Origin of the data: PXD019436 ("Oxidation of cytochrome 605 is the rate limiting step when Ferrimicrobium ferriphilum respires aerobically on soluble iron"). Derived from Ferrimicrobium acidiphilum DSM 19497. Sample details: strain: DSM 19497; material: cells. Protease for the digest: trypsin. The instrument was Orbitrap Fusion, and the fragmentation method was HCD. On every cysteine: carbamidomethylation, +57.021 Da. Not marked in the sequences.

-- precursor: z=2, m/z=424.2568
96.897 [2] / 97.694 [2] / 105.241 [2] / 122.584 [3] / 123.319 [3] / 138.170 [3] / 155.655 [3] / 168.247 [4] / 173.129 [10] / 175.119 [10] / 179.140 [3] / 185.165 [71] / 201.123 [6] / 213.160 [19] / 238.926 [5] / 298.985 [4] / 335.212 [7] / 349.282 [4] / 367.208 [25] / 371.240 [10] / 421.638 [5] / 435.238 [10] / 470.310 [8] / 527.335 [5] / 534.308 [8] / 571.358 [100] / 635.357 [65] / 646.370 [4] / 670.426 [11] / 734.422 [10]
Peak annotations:
571.358: y5-CH4SO
185.165: a2
635.357: y5
213.160: b2
670.426: y6-CH4SO
175.119: y1
734.422: y6
435.238: y3
173.129: internal-VT-CO
371.240: y3-CH4SO
534.308: y4
470.310: y4-CH4SO
201.123: internal-VT
Plausible peptides: {"LVTVLM[Oxidation]R": "confident, 99%"}
Calculated monoisotopic mass: 846.4997 Da; Precursor neutral mass: 846.499 Da